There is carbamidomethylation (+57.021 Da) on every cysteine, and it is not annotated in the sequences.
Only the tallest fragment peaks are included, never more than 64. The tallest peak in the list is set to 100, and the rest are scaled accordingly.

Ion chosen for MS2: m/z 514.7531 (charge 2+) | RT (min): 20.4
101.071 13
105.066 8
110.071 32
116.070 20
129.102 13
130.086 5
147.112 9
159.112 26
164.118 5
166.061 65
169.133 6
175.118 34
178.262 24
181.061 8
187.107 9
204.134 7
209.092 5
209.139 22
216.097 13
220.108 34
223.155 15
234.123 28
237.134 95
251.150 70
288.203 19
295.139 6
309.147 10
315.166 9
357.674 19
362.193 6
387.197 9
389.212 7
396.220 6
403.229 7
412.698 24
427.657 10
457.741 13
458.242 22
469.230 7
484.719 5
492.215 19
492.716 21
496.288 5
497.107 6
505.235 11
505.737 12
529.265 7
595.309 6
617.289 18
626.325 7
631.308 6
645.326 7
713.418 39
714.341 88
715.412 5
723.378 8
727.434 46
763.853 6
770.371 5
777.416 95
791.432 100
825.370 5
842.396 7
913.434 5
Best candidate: DKDVAGQAQP
Chance of being right: 0.35
Close rivals: SVQPPSEER (confidence 0.15); DKDVAGQQAP (confidence 0.05)
Measured neutral mass: 1027.492 Da
Identified fragments (top candidate):
| m/z | ion |
|---|---|
| 101.071 | imm Q |
| 116.070 | y1 |
| 315.166 | y3 |
| 357.674 | b7++ |
| 529.265 | b5 |
| 714.341 | b7 |
| 913.434 | b9 |

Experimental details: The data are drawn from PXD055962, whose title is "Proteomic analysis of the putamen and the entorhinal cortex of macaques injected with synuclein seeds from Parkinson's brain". Recorded for this sample: organism: Papio (baboon). Proteolysis was carried out with trypsin. Data were collected with HCD fragmentation on Orbitrap Fusion Lumos.